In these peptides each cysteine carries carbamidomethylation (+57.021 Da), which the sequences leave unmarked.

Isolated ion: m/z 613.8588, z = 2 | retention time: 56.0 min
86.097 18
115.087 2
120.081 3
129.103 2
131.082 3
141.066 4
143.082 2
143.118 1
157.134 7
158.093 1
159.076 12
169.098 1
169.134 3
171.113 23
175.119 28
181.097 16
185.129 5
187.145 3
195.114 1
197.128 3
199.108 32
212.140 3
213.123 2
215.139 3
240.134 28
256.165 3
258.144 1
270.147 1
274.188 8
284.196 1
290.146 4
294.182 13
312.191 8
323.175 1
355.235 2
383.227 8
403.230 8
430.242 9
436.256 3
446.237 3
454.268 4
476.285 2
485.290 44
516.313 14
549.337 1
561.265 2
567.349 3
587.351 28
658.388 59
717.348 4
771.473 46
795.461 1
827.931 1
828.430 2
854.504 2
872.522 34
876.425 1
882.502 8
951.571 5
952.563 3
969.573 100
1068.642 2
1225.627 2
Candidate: ASVPTIAALLDR
Probability: 99%
Close rivals: nothing close
Chemical formula: C54H95N15O17
Calculated monoisotopic mass: 1225.7030 Da
Protein match: Phosphoglycerate kinase (pgk, Q0RH06)
Observed mass: 1225.703 Da
Order taken from the database: A1-S2
Labelled peaks: imm(L/I) at 86.097 | int. AA-CO at 115.087 | a2 at 131.082 | b2-H2O at 141.066 | int. AA at 143.082 | int. IA-CO at 157.134 | y1-NH3 at 158.093 | b2 at 159.076 | int. VP-CO at 169.134 | int. PT-CO at 171.113 | y1 at 175.119 | int. PT-H2O at 181.097 | int. IA at 185.129 | int. TI-CO at 187.145 | int. VP at 197.128 | int. PT at 199.108 | int. TI at 215.139 | b3-H2O at 240.134 | int. IAA at 256.165 | b3 at 258.144 | y2 at 290.146 | int. PTI-H2O at 294.182 | int. PTI at 312.191 | int. PTIA at 383.227 | y3 at 403.230 | int. PTIAA at 454.268 | y9-H2O^2+ at 476.285 | y9^2+ at 485.290 | y4 at 516.313 | int. PTIAAL at 567.349 | y5 at 587.351 | y6 at 658.388 | y7 at 771.473 | y8-H2O at 854.504 | y8 at 872.522 | y9-H2O at 951.571 | y9 at 969.573 | y10 at 1068.642

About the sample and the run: Sample origin: Frankia alni ACN14a. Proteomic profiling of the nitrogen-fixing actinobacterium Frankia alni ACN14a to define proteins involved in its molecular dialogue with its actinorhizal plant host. The digest was prepared with trypsin. Spectra were acquired on Q Exactive.